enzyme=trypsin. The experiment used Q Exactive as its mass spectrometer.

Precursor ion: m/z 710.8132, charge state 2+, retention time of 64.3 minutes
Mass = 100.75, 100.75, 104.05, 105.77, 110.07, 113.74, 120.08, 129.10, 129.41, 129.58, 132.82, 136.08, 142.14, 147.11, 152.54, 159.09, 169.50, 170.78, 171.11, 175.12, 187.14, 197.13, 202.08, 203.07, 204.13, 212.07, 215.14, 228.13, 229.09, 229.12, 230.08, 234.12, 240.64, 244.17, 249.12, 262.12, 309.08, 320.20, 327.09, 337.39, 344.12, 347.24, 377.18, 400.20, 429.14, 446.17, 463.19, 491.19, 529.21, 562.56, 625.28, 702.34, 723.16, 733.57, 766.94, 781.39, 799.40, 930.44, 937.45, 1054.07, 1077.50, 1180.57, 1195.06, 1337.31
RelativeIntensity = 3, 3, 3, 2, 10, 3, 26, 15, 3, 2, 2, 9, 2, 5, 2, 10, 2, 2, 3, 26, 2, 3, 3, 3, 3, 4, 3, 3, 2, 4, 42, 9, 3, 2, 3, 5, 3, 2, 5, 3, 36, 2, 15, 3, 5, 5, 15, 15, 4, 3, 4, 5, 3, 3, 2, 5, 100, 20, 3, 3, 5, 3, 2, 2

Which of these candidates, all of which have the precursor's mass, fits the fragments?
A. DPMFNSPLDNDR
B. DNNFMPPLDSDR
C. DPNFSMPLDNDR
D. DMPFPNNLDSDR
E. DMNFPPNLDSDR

DNNFMPPLDSDR, option B. Matched b and y ions per candidate: 4 for A, 10 for B, 1 for C, 5 for D and 2 for E.

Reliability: 0.99
Identified fragments: {"y(1)": 175.12, "y(3)": 377.18, "y(6)": 702.34, "y(7)": 799.40, "y(7)²⁺": 400.20, "y(8)": 930.44, "y(9)": 1077.50, "b(2)": 230.08, "b(3)": 344.12, "b(4)": 491.19, "y(7)-H2O": 781.39, "b(2)-H2O": 212.07, "b(3)-NH3": 327.09, "a(2)": 202.08, "a(4)": 463.19, "int. DS": 203.07, "int. NN": 229.09, "int. LD": 229.12, "int. NF-CO": 234.12, "int. NF": 262.12, "int. PPLDSD": 625.28, "Imm-M": 104.05, "Imm-F": 120.08}